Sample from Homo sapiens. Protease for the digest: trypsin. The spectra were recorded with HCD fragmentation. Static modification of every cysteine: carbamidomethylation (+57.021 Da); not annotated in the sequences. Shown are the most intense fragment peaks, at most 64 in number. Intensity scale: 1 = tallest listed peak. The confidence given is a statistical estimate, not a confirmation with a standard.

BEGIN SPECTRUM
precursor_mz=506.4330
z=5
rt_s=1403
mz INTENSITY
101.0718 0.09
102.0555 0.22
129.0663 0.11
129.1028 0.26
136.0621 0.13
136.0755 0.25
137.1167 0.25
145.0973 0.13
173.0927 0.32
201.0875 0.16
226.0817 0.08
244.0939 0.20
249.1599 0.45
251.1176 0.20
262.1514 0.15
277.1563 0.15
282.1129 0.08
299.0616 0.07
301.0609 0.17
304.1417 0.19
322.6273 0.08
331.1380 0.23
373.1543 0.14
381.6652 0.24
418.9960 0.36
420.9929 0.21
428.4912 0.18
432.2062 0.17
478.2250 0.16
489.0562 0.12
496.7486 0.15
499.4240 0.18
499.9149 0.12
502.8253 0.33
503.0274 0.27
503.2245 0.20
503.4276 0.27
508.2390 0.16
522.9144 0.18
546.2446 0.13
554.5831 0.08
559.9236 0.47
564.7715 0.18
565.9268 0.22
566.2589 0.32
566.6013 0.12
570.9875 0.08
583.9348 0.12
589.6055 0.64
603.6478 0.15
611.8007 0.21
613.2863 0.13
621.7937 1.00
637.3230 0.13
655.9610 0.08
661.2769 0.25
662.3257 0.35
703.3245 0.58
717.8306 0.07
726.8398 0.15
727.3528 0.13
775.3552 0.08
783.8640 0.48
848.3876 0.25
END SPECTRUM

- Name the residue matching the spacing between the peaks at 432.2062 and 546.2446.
  The interval measures 114.0384 and matches asparagine (N), residue mass 114.0429.

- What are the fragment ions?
  589.6055  y15+++
783.8640  y13++
662.3257  y11++
502.8253  precursor-H2O^5
566.2589  y14+++ isotope
503.0274  precursor-NH3^5
503.4276  precursor-NH3^5 2nd isotope
848.3876  y14++
661.2769  b5
381.6652  b6++
331.1380  b5++
102.0555  imm(E)
565.9268  y14+++
611.8007  y10++
503.2245  precursor-NH3^5 isotope
304.1417  b2
522.9144  y13+++
432.2062  b3
478.2250  y4
262.1514  y2
496.7486  y8++
726.8398  y12++
373.1543  b6-NH3++
546.2446  b4
101.0718  imm(Q)
322.6273  b5-NH3++
775.3552  y13-NH3++
717.8306  y12-H2O++

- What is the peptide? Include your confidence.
  * RM[+15.9949]QNDTAENETTEKEEKSESR (prob. 0.99)

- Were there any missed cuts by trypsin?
  3 skipped, after R1, K14 and K17.

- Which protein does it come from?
  Caldesmon (CALD1, Q05682), residues 136 to 156.

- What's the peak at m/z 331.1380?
  You are looking at b5++ at m/z 331.1380, which corresponds to the first 5 residues (RMQND), charge 2+.

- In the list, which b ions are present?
  b2, b3, b4, b5 and b6.